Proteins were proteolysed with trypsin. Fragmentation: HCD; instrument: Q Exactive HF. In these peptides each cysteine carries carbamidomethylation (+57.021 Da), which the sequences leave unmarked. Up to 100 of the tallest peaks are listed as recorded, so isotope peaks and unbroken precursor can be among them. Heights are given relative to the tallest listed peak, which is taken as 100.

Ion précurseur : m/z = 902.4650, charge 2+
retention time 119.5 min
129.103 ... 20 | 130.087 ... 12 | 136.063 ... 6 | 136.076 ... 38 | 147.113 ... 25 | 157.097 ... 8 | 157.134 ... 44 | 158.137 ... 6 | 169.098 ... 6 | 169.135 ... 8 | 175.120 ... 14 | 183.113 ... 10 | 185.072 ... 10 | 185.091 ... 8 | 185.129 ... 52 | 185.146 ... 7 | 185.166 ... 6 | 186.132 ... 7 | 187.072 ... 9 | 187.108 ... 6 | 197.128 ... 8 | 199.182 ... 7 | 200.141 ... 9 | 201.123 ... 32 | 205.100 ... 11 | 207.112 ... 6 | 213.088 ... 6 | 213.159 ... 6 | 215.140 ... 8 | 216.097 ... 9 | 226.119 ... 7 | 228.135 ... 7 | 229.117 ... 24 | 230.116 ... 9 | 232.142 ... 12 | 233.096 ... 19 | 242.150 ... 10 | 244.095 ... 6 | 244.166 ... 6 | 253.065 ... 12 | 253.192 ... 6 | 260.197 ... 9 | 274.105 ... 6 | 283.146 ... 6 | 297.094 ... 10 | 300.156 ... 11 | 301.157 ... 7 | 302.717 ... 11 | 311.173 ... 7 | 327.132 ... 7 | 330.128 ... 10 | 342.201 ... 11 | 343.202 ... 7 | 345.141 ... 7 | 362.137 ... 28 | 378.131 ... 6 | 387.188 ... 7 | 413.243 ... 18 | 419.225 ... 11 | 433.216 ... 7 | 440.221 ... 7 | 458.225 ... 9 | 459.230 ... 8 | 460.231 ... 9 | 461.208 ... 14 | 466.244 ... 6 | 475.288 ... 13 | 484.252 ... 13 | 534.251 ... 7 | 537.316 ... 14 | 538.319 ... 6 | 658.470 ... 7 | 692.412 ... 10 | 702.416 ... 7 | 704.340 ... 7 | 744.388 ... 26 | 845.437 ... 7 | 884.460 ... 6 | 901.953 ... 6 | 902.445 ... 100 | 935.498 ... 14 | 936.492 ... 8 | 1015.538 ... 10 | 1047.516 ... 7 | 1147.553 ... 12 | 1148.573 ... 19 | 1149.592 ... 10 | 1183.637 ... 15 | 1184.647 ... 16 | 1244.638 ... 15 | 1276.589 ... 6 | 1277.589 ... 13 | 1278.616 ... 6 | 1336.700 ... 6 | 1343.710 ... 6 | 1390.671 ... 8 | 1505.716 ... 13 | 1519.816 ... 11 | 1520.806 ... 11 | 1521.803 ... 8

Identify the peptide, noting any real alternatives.
TMEVVTQLGTPLDGSAGK - very strong, 99%

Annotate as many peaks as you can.
y1	147.113
y5	419.225
y6	534.251
y8	744.388
y9	845.437
y11	1015.538
y13	1244.638
y14	1343.710
b2	233.096
b3	362.137
b4	461.208
y1-H2O	129.103
y1-NH3	130.087
y2-NH3	187.108
b8-H2O	884.460
a2	205.100